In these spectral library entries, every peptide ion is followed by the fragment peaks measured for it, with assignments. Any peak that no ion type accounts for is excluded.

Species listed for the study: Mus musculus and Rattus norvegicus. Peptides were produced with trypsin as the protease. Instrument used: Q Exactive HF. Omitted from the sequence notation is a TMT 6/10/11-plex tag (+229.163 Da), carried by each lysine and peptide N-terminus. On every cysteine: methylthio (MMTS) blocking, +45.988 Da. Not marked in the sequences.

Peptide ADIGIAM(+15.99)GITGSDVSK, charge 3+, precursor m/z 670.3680
• 143.117 (rel. int. 13) (internal IG-28)
• 171.112 (rel. int. 3) (internal IG)
• 187.107 (rel. int. 3) (internal VS)
• 230.169 (rel. int. 78) (intact tag)
• 242.076 (rel. int. 5) (internal GSD-18)
• 260.086 (rel. int. 3) (internal GSD)
• 273.211 (rel. int. 10) (a1)
• 301.205 (rel. int. 12) (b1)
• 359.154 (rel. int. 10) (internal GSDV)
• 376.273 (rel. int. 53) (y1)
• 416.231 (rel. int. 85) (b2)
• 463.305 (rel. int. 100) (y2)
• 501.320 (rel. int. 7) (a3)
• 529.314 (rel. int. 22) (b3)
• 562.372 (rel. int. 36) (y3)
• 586.336 (rel. int. 95) (b4)
• 677.397 (rel. int. 21) (y4)
• 764.432 (rel. int. 23) (y5)
• 803.443 (rel. int. 9) (y6-18)
• 821.452 (rel. int. 82) (y6)
How sure: 99%